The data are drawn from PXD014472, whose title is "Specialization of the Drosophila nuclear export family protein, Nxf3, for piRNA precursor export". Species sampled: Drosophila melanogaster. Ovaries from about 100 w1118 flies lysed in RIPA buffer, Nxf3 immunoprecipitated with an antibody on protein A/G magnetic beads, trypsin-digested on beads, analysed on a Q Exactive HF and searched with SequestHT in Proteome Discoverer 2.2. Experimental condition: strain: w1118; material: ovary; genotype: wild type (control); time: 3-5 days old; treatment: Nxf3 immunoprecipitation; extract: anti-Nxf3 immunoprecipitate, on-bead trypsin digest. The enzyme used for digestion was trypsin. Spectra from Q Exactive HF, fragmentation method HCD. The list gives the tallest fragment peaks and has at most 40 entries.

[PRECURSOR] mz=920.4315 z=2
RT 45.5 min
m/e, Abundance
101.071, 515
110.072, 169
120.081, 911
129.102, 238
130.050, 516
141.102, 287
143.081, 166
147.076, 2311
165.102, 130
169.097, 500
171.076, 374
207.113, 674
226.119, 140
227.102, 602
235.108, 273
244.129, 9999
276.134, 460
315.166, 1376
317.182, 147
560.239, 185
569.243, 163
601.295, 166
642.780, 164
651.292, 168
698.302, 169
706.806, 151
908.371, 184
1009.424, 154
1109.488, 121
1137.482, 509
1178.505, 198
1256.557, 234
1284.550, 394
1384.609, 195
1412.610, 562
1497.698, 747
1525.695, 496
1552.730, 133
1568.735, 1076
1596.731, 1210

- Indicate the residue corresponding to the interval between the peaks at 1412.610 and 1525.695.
  The residue matching the gap of 113.085 is leucine or isoleucine (L/I), residue mass 113.084.

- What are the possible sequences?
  {"SFGTEDRDTQFQIAPQ": 0.99}

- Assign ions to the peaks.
  imm. Q (101.071) | imm. F (120.081) | y1-NH3 (130.050) | int AP-CO (141.102) | y1 (147.076) | int AP (169.097) | a2 (207.113) | y2-H2O (226.119) | y2-NH3 (227.102) | b2 (235.108) | y2 (244.129) | int QF (276.134) | y3 (315.166) | b10-H2O++ (560.239) | b10++ (569.243) | b11++ (642.780) | b12++ (706.806) | b8 (908.371) | b9 (1009.424) | a10 (1109.488) | b10 (1137.482) | a11 (1256.557) | b11 (1284.550) | a12 (1384.609) | b12 (1412.610) | a13 (1497.698) | b13 (1525.695) | a14 (1568.735) | b14 (1596.731)